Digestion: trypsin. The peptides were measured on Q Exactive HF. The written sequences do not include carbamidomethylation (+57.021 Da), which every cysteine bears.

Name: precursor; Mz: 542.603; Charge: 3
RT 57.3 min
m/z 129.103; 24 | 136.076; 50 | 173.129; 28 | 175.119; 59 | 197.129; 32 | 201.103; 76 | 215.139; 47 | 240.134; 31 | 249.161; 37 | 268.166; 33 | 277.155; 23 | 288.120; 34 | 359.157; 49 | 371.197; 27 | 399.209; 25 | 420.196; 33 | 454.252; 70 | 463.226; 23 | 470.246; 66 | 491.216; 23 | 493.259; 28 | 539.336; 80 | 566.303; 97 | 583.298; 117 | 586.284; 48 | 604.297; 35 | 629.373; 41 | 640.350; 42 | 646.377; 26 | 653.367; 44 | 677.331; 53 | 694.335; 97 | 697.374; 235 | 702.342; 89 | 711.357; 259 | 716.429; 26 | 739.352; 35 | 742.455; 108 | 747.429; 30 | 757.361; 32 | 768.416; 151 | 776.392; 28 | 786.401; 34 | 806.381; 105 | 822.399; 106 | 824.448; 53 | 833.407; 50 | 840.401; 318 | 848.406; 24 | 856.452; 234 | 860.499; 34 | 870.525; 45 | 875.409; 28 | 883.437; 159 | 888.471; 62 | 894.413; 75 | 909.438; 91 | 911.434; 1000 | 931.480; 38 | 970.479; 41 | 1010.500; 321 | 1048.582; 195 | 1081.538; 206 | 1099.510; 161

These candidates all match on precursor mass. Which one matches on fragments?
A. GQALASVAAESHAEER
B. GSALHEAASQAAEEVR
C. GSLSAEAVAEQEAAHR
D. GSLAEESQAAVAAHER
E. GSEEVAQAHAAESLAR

Answer: C

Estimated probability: 0.99
Interpreted peaks:
175.119	y1+
240.134	b3-H2O+
288.120	int(SAE)
359.157	int(SAEA)
454.252	y4+
583.298	y5+
694.335	y6-NH3+
711.357	y6+
786.401	b9+
822.399	y7-H2O+
840.401	y7+
894.413	y8-NH3+
911.434	y8+
1010.500	y9+
1081.538	y10+